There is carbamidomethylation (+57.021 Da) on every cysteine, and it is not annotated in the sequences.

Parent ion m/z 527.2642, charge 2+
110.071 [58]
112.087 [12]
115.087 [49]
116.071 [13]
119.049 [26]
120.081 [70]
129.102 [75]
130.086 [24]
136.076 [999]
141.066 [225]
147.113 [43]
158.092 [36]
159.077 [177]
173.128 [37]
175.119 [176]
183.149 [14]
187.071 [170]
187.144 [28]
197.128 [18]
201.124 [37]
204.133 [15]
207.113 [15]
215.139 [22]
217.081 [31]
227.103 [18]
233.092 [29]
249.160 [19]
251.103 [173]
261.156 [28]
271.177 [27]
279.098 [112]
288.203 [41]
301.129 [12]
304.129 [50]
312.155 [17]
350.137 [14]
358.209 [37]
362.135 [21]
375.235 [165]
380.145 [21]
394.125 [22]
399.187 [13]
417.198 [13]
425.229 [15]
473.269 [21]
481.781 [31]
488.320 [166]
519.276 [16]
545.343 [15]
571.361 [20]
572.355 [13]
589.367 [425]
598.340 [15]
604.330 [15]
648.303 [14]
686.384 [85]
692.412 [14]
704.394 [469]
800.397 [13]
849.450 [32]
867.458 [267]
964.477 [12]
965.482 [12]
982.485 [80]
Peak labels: y(1) 175.119, y(2) 288.203, y(3) 375.235, y(4) 488.320, y(5) 589.367, y(6) 704.394, y(7) 867.458, y(8) 982.485, b(2) 187.071, b(3) 350.137, y(1)-NH3 158.092, y(2)-NH3 271.177, y(3)-NH3 358.209, y(5)-H2O 571.361, y(6)-H2O 686.384, y(7)-H2O 849.450, y(7)-H2O 2+ 425.229, y(8)-H2O 964.477, a(2) 159.077, int LS-CO 173.128, int TL-CO 187.144, int TL-H2O 197.128, int LS 201.124, int TL 215.139, int DT 217.081, int DY-CO 251.103, int DY 279.098, int YDT-H2O 362.135, int YDT 380.145, int DYD 394.125, int DTLS 417.198, imm R-NH3 112.087, imm Y 136.076, y(8)-H2O iso1 965.482
Putative IDs:
- ADYDTLSLR (99%)
Modifications: none
Formula: C45H72N12O17
Monoisotopic mass: 1052.5138 Da
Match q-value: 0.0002
Source protein: Plakophilin-3 (PKP3, Q9Y446)
Position in protein: 174-182
Species: Homo sapiens
Observed mass: 1052.514 Da

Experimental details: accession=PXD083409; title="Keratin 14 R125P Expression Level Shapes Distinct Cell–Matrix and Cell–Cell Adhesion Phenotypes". Derived from Homo sapiens. Experimental condition: material: integrin adhesion complexes from keratinocytes; time: 72 h culture; extract: DTBP-crosslinked integrin adhesion complex isolation, in-gel trypsin digestion. The proteins were cleaved with trypsin. Measurements were performed with Q Exactive HF as the instrument.